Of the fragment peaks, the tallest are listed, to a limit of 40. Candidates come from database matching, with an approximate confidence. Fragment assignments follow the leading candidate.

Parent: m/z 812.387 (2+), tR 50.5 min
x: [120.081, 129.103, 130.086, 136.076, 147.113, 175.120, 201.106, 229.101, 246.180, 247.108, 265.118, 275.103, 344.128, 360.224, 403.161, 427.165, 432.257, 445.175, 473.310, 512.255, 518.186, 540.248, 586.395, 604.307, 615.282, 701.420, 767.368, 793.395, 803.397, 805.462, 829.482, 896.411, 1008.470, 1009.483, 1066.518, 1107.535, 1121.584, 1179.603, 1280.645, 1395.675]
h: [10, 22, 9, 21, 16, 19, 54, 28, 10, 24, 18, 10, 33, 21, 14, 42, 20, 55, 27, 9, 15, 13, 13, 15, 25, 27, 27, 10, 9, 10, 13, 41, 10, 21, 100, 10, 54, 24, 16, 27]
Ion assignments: 175.120 [y1], 432.257 [y3], 604.307 [y5], 767.368 [y6], 896.411 [y7], 1066.518 [y9], 1179.603 [y10], 1280.645 [y11], 1395.675 [y12], 229.101 [b2], 344.128 [b3], 445.175 [b4], 615.282 [b6], 427.165 [b4-H2O], 540.248 [b5-H2O], 201.106 [a2], 136.076 [imm(Y)]
Peptide: [Delta:H(2)C(2)]-AMDTLGIEYGDKER, probability 0.85
Mods: an acetaldehyde adduct on the N-terminus; Bonds covered: 10 of 13; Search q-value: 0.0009; Protein match: Guanine nucleotide-binding protein G(o) subunit alpha (GNAO1, P09471); Order not fixed by the main ion series: A1-M2, G10-D11, K12-E13

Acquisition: The study's record names Homo sapiens and Mus musculus. The study maps the composition of the excitatory synapse by proteomics of postsynaptic density (PSD) preparations from human iPSC-derived induced neurons and third-trimester fetal human cortex. It also maps the interactors of the neurodevelopmental disorder proteins CUL3 and DDX3X by immunoprecipitation from adult mouse cortex, with IgG as control. Experimental condition: strain: hiPSC-derived induced neurons; material: induced neurons; time: 3 weeks; extract: postsynaptic density fraction. Proteolysis: trypsin. Instrument = Q Exactive; fragmentation = HCD.